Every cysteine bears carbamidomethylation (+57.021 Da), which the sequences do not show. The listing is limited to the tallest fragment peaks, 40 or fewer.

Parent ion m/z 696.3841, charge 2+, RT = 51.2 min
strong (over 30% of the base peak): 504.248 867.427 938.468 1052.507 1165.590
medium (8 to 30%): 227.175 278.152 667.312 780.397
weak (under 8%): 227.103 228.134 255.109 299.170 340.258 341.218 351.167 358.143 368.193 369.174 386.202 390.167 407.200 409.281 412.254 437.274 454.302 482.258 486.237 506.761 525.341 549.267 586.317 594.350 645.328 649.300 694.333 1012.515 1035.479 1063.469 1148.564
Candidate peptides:
1. LILNASLYPEMK	99%
Molecular formula: C64H106N14O18S; Precursor error: +0.4 ppm; Neutral mass: 1390.754 Da
Annotation: 227.103 PE internal; 227.175 b2; 228.134 LN internal; 278.152 y2; 299.170 LNA internal; 340.258 b3; 341.218 ILN internal; 358.143 PEM internal; 386.202 LNAS internal; 390.167 y3-17; 407.200 y3; 412.254 ILNA internal; 437.274 b4-17; 454.302 b4; 486.237 y4-18; 504.248 y4; 525.341 b5; 649.300 y5-18; 667.312 y5; 780.397 y6; 867.427 y7; 938.468 y8; 1035.479 y9-17; 1052.507 y9; 1148.564 y10-17; 1165.590 y10

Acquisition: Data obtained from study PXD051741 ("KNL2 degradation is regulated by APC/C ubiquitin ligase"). Species sampled: Arabidopsis thaliana. Proteolysis was carried out with trypsin. Spectrometer: maXis.